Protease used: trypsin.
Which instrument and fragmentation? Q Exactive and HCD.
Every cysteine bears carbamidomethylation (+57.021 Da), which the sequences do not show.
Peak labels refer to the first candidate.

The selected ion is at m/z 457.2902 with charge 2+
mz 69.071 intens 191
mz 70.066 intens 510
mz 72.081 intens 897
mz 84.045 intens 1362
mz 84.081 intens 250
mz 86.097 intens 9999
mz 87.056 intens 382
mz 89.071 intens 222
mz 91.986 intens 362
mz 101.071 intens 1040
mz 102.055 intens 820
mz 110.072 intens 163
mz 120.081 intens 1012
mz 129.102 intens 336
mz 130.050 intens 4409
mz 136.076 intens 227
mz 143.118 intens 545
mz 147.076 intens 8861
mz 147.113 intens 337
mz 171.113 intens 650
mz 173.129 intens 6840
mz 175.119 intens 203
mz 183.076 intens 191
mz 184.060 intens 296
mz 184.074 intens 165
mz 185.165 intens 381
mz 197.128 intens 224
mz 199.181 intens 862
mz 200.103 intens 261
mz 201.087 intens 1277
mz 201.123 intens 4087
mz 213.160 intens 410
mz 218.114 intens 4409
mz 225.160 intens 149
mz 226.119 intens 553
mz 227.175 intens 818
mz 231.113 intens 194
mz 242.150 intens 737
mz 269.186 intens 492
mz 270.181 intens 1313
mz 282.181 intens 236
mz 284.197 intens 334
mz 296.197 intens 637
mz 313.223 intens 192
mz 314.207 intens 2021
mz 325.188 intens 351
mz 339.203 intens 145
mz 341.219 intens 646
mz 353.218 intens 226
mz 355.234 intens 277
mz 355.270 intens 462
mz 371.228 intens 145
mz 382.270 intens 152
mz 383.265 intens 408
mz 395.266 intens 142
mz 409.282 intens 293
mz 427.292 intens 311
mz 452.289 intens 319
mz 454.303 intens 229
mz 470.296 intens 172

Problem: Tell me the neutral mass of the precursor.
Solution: 912.566 Da, calculated as (m/z − 1.00728) × 2.

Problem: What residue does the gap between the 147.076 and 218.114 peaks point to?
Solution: A gap of 71.038 fits alanine (A), residue mass 71.037.

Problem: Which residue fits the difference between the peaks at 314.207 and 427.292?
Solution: The separation is 113.085, consistent with leucine or isoleucine (L/I) at residue mass 113.084.

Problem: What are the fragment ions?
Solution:
y1 +Q: 147.08
y2 +A: 218.11
b2 +SL: 201.12
b3 +I: 314.21
b4 +L: 427.29
y1-NH3: 130.05
y2-H2O: 200.10
y2-NH3: 201.09
b3-H2O: 296.20
b4-H2O: 409.28
a2: 173.13
internal-GL-CO: 143.12
internal-GL: 171.11
internal-LV-CO: 185.17
internal-LI-CO: 199.18
internal-LV: 213.16
internal-LI: 227.18
internal-GLA: 242.15
internal-LVG: 270.18
internal-VGLA: 341.22
internal-ILVG: 383.27
imm. V: 72.08
imm. Q-NH3: 84.05
imm. L/I: 86.10
imm. Q: 101.07

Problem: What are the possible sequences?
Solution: SLILVGLAQ
Chance of being right: 95%